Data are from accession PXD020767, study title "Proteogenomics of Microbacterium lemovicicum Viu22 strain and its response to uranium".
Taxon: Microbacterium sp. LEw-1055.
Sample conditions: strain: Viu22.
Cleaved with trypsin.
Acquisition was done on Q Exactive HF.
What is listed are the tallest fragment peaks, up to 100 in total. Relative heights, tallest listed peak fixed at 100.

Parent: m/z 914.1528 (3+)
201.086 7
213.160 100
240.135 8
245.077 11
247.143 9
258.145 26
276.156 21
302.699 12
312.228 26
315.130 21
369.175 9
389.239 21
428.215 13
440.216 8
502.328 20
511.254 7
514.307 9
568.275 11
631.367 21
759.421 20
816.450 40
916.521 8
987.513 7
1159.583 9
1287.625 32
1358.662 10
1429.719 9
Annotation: y2+ +EK (276.16), y3+ +I (389.24), y4+ +L (502.33), y5+ +E (631.37), y7+ +GA (759.42), y8+ +G (816.45), y11+ +DEV (1159.58), y13+ +GA (1287.63), y14+ +A (1358.66), y15+ +A (1429.72), b2+ +VI (213.16), b3+ +V (312.23), y2-H2O+ (258.15), int AE (201.09), int PAA (240.14), int DE (245.08), int VF (247.14), int AGAD (315.13), int PAAE (369.18), int PAAEA (440.22), int PAAEAA (511.25)
Best candidate: VIVFATGPAAEAAIAAGADEVGGAELIEK
Assignment confidence: strong, 90%
Intensity explained: 88% | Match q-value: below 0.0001 | Measured neutral mass: 2739.437 Da